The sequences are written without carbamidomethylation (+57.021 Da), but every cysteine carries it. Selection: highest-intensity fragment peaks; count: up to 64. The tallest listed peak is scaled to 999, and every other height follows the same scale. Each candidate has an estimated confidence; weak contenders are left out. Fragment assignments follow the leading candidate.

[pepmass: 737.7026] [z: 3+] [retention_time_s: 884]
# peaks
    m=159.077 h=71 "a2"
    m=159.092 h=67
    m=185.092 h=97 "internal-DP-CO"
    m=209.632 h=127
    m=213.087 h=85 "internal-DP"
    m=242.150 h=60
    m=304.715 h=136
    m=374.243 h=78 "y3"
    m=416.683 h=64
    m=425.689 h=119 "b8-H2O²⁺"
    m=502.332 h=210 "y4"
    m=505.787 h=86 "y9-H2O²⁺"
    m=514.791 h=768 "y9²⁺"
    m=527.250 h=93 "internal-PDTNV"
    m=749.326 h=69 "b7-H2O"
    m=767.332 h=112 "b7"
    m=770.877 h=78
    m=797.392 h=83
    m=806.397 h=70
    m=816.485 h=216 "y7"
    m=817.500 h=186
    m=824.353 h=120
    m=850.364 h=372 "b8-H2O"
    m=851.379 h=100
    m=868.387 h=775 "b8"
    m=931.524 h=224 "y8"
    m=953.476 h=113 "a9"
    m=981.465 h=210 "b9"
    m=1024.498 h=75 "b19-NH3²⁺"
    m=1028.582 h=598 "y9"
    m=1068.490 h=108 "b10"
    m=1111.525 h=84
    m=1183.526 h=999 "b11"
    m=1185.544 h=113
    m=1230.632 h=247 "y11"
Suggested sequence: DASRYSSTISDPDTNVKQVK [90%]
Modified residues: none; Calculated mass: 2210.0815 Da; Cleavages seen: 9 of 19; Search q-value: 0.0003; Neutral mass: 2210.086 Da

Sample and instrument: Digestion: trypsin. Acquired on Q Exactive with HCD.